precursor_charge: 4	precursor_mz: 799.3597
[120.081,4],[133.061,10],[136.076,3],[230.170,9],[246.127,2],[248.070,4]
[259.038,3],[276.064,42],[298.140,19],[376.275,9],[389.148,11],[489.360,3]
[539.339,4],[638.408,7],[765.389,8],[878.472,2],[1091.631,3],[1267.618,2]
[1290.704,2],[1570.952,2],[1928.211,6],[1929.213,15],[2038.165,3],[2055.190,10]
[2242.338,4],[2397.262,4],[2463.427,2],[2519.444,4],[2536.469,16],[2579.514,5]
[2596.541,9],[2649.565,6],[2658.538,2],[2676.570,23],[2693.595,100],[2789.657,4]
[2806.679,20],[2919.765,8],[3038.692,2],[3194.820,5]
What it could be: {"[+42.0106]-M[+15.9949]EDSMDMDMSPLRPQNYLFGC[+57.0215]ELK[+229.1629]": "20%", "[+42.0106]-MEDSMDMDM[+15.9949]SPLRPQNYLFGC[+57.0215]ELK[+229.1629]": "15%", "[+42.0106]-MEDSM[+15.9949]DMDMSPLRPQNYLFGC[+57.0215]ELK[+229.1629]": "15%", "[+42.0106]-MEDSMDM[+15.9949]DMSPLRPQNYLFGC[+57.0215]ELK[+229.1629]": "15%"}
Precursor neutral mass: 3193.410 Da
Assignments (top candidate): 376.275 -> y1 | 489.360 -> y2 | 120.081 -> immonium F | 136.076 -> immonium Y | 230.170 -> tag ion

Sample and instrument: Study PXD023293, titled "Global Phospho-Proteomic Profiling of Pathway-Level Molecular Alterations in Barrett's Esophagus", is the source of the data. Taxonomy: Homo sapiens. Recorded for this sample: material: esophageal biopsy; multiplexed: Barrett's esophagus, paired adjacent normal and non-Barrett's control biopsies. Proteins were digested with trypsin. The spectra were recorded on Q Exactive HF-X. Fragment peaks have been charge-reduced to 1+ wherever their charge could be determined.